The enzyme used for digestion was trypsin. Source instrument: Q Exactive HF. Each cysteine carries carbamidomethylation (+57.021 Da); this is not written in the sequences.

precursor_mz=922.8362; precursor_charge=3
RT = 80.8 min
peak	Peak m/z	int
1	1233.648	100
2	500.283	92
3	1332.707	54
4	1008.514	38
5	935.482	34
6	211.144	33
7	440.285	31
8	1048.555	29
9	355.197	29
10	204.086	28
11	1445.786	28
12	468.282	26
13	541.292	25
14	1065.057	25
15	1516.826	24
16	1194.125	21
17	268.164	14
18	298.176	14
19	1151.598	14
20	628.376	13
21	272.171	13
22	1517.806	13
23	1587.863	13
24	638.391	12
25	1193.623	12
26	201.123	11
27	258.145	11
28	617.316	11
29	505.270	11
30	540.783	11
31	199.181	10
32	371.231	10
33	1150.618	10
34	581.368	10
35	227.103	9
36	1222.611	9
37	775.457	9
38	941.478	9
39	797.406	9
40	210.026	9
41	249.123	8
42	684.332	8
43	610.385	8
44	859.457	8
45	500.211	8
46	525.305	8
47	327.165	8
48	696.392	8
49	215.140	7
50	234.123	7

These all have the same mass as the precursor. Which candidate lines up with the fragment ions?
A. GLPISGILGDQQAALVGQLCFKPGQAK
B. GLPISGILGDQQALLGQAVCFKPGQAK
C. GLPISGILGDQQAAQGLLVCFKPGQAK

Option A. Per candidate, the matched b and y ions number 18 for A, 15 for B and 14 for C.

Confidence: secure
Explained peaks:
- 201.123: y2-NH3
- 211.144: internal-LP
- 258.145: internal-ISG
- 268.164: b3
- 298.176: internal-PIS
- 355.197: internal-PISG
- 440.285: a5
- 468.282: b5
- 500.283: y5
- 525.305: b6
- 581.368: internal-PISGIL
- 617.316: y11^2
- 628.376: y6
- 638.391: b7
- 775.457: y7
- 935.482: y8
- 1008.514: y19^2
- 1048.555: y9
- 1065.057: y20^2
- 1193.623: y23^2
- 1194.125: y23^2 M+1
- 1233.648: y11
- 1332.707: y12
- 1445.786: y13
- 1516.826: y14
- 1587.863: y15